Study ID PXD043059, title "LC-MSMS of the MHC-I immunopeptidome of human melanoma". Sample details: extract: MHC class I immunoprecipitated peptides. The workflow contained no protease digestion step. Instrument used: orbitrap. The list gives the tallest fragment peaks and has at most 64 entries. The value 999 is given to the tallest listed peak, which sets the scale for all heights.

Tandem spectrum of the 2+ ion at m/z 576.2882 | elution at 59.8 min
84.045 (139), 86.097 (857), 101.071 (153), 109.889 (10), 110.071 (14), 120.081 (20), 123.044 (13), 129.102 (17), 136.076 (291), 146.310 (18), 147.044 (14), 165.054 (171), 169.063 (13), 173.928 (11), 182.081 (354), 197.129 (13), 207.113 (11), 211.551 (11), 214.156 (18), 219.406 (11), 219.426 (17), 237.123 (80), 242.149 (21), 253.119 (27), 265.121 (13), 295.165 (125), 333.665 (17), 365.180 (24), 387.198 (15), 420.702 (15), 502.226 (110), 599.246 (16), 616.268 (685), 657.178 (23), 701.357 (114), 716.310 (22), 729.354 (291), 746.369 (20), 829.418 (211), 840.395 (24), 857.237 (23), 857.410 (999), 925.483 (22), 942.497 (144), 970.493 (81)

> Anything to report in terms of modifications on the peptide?
No.

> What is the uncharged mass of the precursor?
M = (m/z − 1.00728) × 2 = 1150.562 Da.

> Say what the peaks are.
y1 at 182.081 | y2 at 295.165 | b3 at 387.198 | b4 at 502.226 | b5 at 616.268 | b6 at 729.354 | b6^2 at 365.180 | b7 at 857.410 | b8 at 970.493 | b5-NH3 at 599.246 | a6 at 701.357 | a7 at 829.418 | a8 at 942.497 | int LQ-CO at 214.156 | int LQ at 242.149 | E-H2O immonium at 84.045 | L/I immonium at 86.097 | Q immonium at 101.071 | Y immonium at 136.076

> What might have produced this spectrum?
RTEDNLQIY - 0.99

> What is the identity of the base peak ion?
The m/z 857.410 peak is b7, meaning the first 7 residues (RTEDNLQ), charge 1+.

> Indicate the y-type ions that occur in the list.
y1 and y2.

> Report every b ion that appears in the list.
b3, b4, b5, b6, b7 and b8.

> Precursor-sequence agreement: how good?
Using the theoretical m/z of 576.2882, one obtains an error of 0.0 ppm.